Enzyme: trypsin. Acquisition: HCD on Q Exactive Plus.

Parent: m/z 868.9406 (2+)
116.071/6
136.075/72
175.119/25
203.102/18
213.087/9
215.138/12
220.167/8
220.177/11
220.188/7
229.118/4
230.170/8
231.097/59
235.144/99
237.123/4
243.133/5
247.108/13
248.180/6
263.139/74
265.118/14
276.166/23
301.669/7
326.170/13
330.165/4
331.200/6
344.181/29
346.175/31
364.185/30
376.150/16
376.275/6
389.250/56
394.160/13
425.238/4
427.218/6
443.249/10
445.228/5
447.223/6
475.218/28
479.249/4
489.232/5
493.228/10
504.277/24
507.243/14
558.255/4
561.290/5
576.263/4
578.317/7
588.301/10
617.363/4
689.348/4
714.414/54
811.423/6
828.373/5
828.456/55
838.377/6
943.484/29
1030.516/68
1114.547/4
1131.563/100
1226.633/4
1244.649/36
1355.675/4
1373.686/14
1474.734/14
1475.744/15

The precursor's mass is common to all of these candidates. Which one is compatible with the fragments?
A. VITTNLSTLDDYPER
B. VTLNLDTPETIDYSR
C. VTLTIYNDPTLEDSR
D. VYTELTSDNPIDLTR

Choice D (VYTELTSDNPIDLTR). b and y ions matched to peaks: 1 for A, 2 for B, 2 for C and 16 for D.

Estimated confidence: very strong
Matched peaks: {"1131.56": "y10", "235.14": "a2", "263.14": "b2", "136.08": "Y immonium", "1030.52": "y9", "231.10": "int TE", "389.25": "y3", "828.46": "y7", "714.41": "y6", "1244.65": "y11", "346.18": "b3-H2O", "364.19": "b3", "943.48": "y8", "344.18": "int TEL", "475.22": "b4-H2O", "175.12": "y1", "504.28": "y4", "276.17": "y2", "203.10": "int TE-CO", "376.15": "int YTE-H2O", "1475.74": "y13 iso1", "1474.73": "y13", "265.12": "int YT", "507.24": "y9-NH3^2", "1373.69": "y12", "247.11": "int YT-H2O", "326.17": "int PID", "394.16": "int YTE", "215.14": "int LT", "443.25": "int IDLT", "493.23": "b4", "588.30": "b5-H2O", "213.09": "int TE-H2O", "811.42": "y7-NH3", "445.23": "int TELT", "243.13": "int EL", "689.35": "b6-H2O", "1355.68": "y12-H2O", "237.12": "int YT-CO", "1226.63": "y11-H2O", "330.17": "int DLT", "229.12": "int ID", "617.36": "y5"}